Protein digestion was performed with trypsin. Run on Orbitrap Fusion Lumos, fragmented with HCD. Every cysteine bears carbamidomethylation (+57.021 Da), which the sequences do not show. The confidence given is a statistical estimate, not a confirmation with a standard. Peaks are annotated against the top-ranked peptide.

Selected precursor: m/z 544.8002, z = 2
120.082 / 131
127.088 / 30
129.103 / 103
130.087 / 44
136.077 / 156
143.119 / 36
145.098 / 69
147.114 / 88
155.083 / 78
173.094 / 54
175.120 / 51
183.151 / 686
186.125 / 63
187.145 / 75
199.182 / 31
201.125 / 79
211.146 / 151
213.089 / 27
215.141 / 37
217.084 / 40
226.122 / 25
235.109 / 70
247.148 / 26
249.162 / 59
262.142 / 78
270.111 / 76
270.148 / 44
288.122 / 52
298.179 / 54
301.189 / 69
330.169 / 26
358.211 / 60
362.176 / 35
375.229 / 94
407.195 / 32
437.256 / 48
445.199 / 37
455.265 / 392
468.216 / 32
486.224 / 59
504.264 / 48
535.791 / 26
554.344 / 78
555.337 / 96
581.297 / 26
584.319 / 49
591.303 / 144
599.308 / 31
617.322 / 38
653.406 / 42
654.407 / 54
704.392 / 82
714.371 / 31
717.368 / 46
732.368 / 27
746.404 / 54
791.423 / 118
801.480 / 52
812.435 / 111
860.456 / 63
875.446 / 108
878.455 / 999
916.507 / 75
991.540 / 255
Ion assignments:
878.455: y8
183.151: a2
991.540: y9
211.146: b2
591.303: y5
791.423: y7
129.103: y1-H2O
375.229: y3
147.114: y1
704.392: y6
201.125: int. IS
262.142: y2
298.179: b3
130.087: y1-NH3
217.084: int. SE
445.199: int. SELD
714.371: b7
535.791: p-H2O 2+
330.169: int. LSE
Candidates, best first:
#1 PISSLSELDK, probability 0.99
Modified residues: none
Molecular formula: C47H81N11O18
Precursor mass error: +8.9 ppm
Matched intensity: 52%
Backbone bonds with an ion: 8 of 9
Measured neutral mass: 1087.586 Da
Specificity: one end was not made by the enzyme
Order not shown by the fragments: S6-E7